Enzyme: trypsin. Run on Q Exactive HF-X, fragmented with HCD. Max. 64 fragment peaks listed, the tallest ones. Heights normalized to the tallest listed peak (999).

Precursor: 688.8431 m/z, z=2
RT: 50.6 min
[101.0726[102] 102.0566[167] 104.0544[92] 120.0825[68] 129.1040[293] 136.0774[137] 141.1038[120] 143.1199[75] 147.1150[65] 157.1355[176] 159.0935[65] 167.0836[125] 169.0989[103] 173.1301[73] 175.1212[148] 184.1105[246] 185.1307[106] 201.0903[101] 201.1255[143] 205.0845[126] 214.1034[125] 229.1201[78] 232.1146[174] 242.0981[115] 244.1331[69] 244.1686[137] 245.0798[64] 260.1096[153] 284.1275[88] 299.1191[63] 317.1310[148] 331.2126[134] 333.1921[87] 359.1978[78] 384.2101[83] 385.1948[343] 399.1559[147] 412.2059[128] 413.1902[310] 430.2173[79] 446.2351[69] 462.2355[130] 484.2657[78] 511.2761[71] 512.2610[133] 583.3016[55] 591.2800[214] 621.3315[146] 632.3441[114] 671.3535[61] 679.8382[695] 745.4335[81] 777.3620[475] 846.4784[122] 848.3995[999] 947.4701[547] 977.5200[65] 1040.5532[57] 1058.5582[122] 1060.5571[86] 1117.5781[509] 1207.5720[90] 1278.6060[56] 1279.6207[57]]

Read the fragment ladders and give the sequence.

Precursor at m/z 688.8431 and 2+, hence neutral mass 1375.672 Da.

y series read C-terminus first; origin at water plus a proton (19.018):
y1 175.1212: +156.1034 = R
y3 333.1921: +158.0709 = maybe A + S, or G + T; order not shown
y4 462.2355: +129.0434 = E
y5 591.2800: +129.0445 = E
y6 777.3620: +186.0820 = W
y7 848.3995: +71.0375 = A
y8 947.4701: +99.0706 = V
y9 1060.5571: +113.0870 = L/I
y10 1117.5781: +57.0210 = G
The gap from the last y ion to the whole peptide (MH+) is 259.10, which corresponds to maybe C + R, or M + Q; order not shown

b series, read from the N-terminus, beginning at a proton (1.007):
b2 260.1096: +259.1023 = maybe C + R, or M + Q; order not shown
b3 317.1310: +57.0214 = G
b4 430.2173: +113.0863 = L/I

These steps get as far as <259.1023>GLVAWEE<158.0709>R, leaving the gaps open. L stands for leucine or isoleucine, which have the same mass.

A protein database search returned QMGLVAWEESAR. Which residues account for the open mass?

Gap 259.1023 -> QM (259.099)
Gap 158.0709 -> SA (158.069)
Its calculated mass is 1375.655 Da, and the precursor gives 1375.672.

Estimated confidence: very strong, 99%
Marked peaks: 101.0726 a1; 102.0566 E immonium; 104.0544 M immonium; 159.0935 W immonium; 175.1212 y1; 232.1146 a2; 242.0981 b2-H2O; 260.1096 b2; 299.1191 b3-H2O; 317.1310 b3; 333.1921 y3; 412.2059 b4-H2O; 413.1902 b4-NH3; 430.2173 b4; 462.2355 y4; 511.2761 b5-H2O; 512.2610 b5-NH3; 583.3016 b6-NH3; 591.2800 y5; 679.8382 parent-H2O^2; 777.3620 y6; 848.3995 y7; 947.4701 y8; 1060.5571 y9; 1117.5781 y10